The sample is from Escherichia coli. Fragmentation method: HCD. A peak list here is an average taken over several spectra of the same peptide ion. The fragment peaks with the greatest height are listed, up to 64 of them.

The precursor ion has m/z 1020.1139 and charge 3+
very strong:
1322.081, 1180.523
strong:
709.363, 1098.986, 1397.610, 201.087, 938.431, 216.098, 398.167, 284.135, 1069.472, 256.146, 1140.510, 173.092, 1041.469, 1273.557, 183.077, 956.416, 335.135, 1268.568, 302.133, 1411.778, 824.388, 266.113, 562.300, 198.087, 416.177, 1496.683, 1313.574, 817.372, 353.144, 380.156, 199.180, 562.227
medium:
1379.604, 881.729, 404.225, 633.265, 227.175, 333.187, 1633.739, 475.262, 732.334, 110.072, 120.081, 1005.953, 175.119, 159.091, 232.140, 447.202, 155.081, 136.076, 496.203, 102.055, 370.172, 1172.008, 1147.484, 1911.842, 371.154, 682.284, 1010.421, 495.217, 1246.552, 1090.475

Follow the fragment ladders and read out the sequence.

Precursor: m/z 1020.1139; charge: 3+; neutral mass: 3057.320 Da.

y ions in order from the C-terminus, measured from water plus a proton (19.018):
y1 175.119: +156.101 = R
y2 232.140: +57.021 = G
y3 333.187: +101.047 = T
y4 404.225: +71.038 = A
y5 475.262: +71.037 = A
y6 562.300: +87.038 = S
y7 709.363: +147.063 = F
y8 824.388: +115.025 = D
y9 938.431: +114.043 = N
y10 1069.472: +131.041 = M
y11 1140.510: +71.038 = A
y12 1268.568: +128.058 = Q
y13 1397.610: +129.042 = E
y14 1496.683: +99.073 = V
y15 1633.739: +137.056 = H
y17 1911.842: +278.103 = possibly D + Y, or F + M
Intact peptide (MH+) less the final y ion: 1146.49 = an unassigned stretch

b ions: N-terminus first, starting mass one proton (1.007):
b2 201.087: +200.080 = possibly A + E, or C + P
b3 302.133: +101.046 = T
b4 416.177: +114.044 = N

b 416.177 plus y 1911.842 differs from the neutral mass plus two protons by 731.32 = an unassigned stretch

So far the sequence reads <200.080>TN<731.32><278.103>HVEQAMNDFSAATGR, with masses in place of the unread parts.

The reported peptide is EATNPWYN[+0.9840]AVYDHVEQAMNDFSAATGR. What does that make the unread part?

200.080: EA, 200.080 by calculation
731.32: PWYN[+0.9840]AV, 731.328 by calculation
278.103: YD, 278.090 by calculation
The whole peptide comes to 3057.320 Da, against 3057.320 measured.

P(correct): 99%
Annotation:
102.055 a_1
110.072 H immonium
120.081 F immonium
136.076 Y immonium
159.091 W immonium
173.092 a_2
175.119 y_1
183.077 b_2-H2O
198.087 TN-H2O internal
201.087 b_2
216.098 TN internal
232.140 y_2
256.146 PW-CO internal
284.135 PW internal
302.133 b_3
333.187 y_3
398.167 b_4-H2O
404.225 y_4
416.177 b_4
447.202 PWY internal
475.262 y_5
495.217 b_5-H2O
496.203 b_5-NH3
562.227 PWYN[+0.9840] internal
562.300 y_6
633.265 PWYN[+0.9840]A internal
682.284 b_6-NH3
709.363 y_7
732.334 PWYN[+0.9840]AV internal
817.372 y_15^2
824.388 y_8
938.431 y_9
956.416 y_17^2
1005.953 y_18^2
1041.469 y_19^2
1069.472 y_10
1090.475 y_20-NH3^2
1098.986 y_20^2
1140.510 y_11
1172.008 y_21-NH3^2
1180.523 y_21^2
1268.568 y_12
1273.557 y_22^2
1313.574 y_23-NH3^2
1322.081 y_23^2
1379.604 y_13-H2O
1397.610 y_13
1496.683 y_14
1633.739 y_15
1911.842 y_17